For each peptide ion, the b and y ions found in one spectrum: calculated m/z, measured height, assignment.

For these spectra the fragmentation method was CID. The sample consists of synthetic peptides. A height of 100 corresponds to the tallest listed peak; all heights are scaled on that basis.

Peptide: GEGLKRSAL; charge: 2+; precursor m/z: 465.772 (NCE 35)
132.1019(0.3) "y1", 187.0713(9.9) "b2", 203.1390(1.1) "y2", 243.1396(1.0) "b5++", 244.0928(11.7) "b3"
287.6872(2.7) "y5++", 290.1711(1.2) "y3", 321.1901(1.3) "b6++", 344.2292(5.8) "y6++", 357.1768(4.9) "b4"
364.7061(4.3) "b7++", 372.7400(100.0) "y7++", 400.2247(19.5) "b8++", 437.2613(36.2) "y8++", 446.2722(17.8) "y4"
485.2718(0.4) "b5", 574.3671(33.2) "y5", 641.3729(3.5) "b6", 687.4512(4.3) "y6", 728.4050(1.7) "b7"
744.4727(17.6) "y7", 799.4421(2.1) "b8", 873.5153(0.1) "y8"

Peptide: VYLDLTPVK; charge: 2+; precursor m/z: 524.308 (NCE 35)
147.1128(0.1) "y1", 246.1812(0.3) "y2", 263.1390(33.9) "b2", 279.1865(0.1) "y5++", 343.2340(8.2) "y3"
376.2231(8.1) "b3", 393.2420(2.0) "y7++", 444.2816(15.0) "y4", 474.7737(3.0) "y8++", 491.2500(5.2) "b4"
557.3657(6.5) "y5", 604.3341(8.9) "b5", 672.3926(28.4) "y6", 705.3818(4.2) "b6", 785.4767(100.0) "y7"
802.4345(0.2) "b7", 901.5029(2.7) "b8", 948.5400(5.5) "y8"

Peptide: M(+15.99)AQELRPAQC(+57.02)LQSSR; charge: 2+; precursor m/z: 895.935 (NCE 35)
262.1510(0.3) "y2", 347.1384(3.0) "b3", 349.1830(2.4) "y3", 457.2317(1.7) "b8++", 475.2296(1.3) "y8++"
476.1810(2.8) "b4", 477.2416(3.1) "y4", 521.2609(1.0) "b9++", 523.7560(4.0) "y9++", 589.2650(3.2) "b5"
590.3256(6.1) "y5", 601.2762(6.8) "b10++", 601.8066(6.8) "y10++", 657.8183(2.1) "b11++", 658.3486(100.0) "y11++"
721.8476(3.1) "b12++", 722.8699(3.0) "y12++", 745.3661(13.8) "b6", 750.3563(7.9) "y6", 765.3636(4.4) "b13++"
822.4177(15.1) "y14++", 842.4189(52.1) "b7", 878.4149(60.9) "y7", 913.4560(1.1) "b8", 949.4520(2.4) "y8"
1041.5146(6.6) "b9", 1046.5048(64.0) "y9", 1201.5453(2.5) "b10", 1202.6058(2.1) "y10", 1314.6293(4.4) "b11"
1315.6899(2.4) "y11", 1442.6879(3.9) "b12", 1444.7325(0.5) "y12", 1529.7198(0.8) "b13", 1572.7911(0.9) "y13"
1616.7520(4.0) "b14", 1643.8282(1.2) "y14"

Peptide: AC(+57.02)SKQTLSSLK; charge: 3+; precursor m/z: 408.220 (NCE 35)
147.1128(1.9) "y1", 174.1181(0.2) "y3++", 217.6341(2.5) "y4++", 224.1047(0.9) "b4++", 232.0750(25.3) "b2"
260.1969(1.6) "y2", 274.1761(4.7) "y5++", 288.1339(2.4) "b5++", 319.1071(3.5) "b3", 324.7000(7.3) "y6++"
338.6578(11.3) "b6++", 347.2289(6.1) "y3", 388.7292(3.2) "y7++", 395.1998(17.8) "b7++", 434.2609(71.8) "y4"
438.7158(1.7) "b8++", 447.2020(5.4) "b4", 452.7767(3.8) "y8++", 482.2318(0.6) "b9++", 496.2928(100.0) "y9++"
547.3450(16.9) "y5", 575.2606(3.2) "b5", 576.3081(18.7) "y10++", 648.3926(9.6) "y6", 676.3083(8.8) "b6"
776.4512(3.3) "y7", 789.3923(0.8) "b7", 876.4244(0.1) "b8", 963.4564(0.2) "b9", 991.5782(0.1) "y9"

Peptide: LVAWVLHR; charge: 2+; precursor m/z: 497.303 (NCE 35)
175.1190(38.6) "y1", 213.1598(40.5) "b2", 284.1969(16.4) "b3", 312.1779(26.5) "y2", 355.7085(8.2) "y5++"
410.2474(6.6) "b7++", 425.2619(51.6) "y3", 440.7612(7.9) "y7++", 470.2762(100.0) "b4", 524.3303(48.0) "y4"
569.3446(11.4) "b5", 682.4286(7.4) "b6", 710.4097(20.6) "y5", 781.4468(44.6) "y6", 819.4875(3.7) "b7"
880.5152(1.3) "y7"

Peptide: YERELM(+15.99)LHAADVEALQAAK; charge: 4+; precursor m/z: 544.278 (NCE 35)
209.1264(2.7) "y4++", 218.1499(4.4) "y2", 225.1108(0.8) "b3++", 265.6685(7.6) "y5++", 289.1870(15.8) "y3"
293.1132(6.7) "b2", 301.1870(23.4) "y6++", 365.7083(4.1) "y7++", 387.1903(0.4) "b9+++", 408.5508(1.5) "y12+++"
410.8694(2.1) "b10+++", 415.2425(2.5) "y8++", 417.2456(42.5) "y4", 446.2455(3.2) "y13+++", 449.2117(5.7) "b11+++"
449.2143(5.7) "b3", 476.2339(1.1) "b7++", 482.2345(14.3) "b12+++", 495.2573(1.6) "y14+++", 508.2746(1.6) "y10++"
525.2487(79.0) "b13+++", 530.3297(41.9) "y5", 578.2569(1.0) "b4", 580.2819(3.1) "b9++", 586.6224(17.7) "b15+++"
601.3668(61.5) "y6", 612.3226(1.2) "y12++", 615.8004(1.7) "b10++", 652.9877(30.7) "b17+++", 671.0141(1.7) "y18+++"
673.3139(38.2) "b11++", 691.3409(3.5) "b5", 722.8481(85.6) "b12++", 730.4094(13.7) "y7", 787.3694(100.0) "b13++"
822.8879(83.0) "b14++", 829.4778(0.4) "y8", 838.3763(0.6) "b6", 863.4456(0.3) "y16++", 879.4300(3.9) "b15++"
941.4962(1.5) "y17++", 943.4593(1.3) "b16++", 944.5048(1.6) "y9", 978.9778(0.5) "b17++", 1015.5419(0.2) "y10"
1088.5193(0.1) "b8", 1159.5564(0.1) "b9"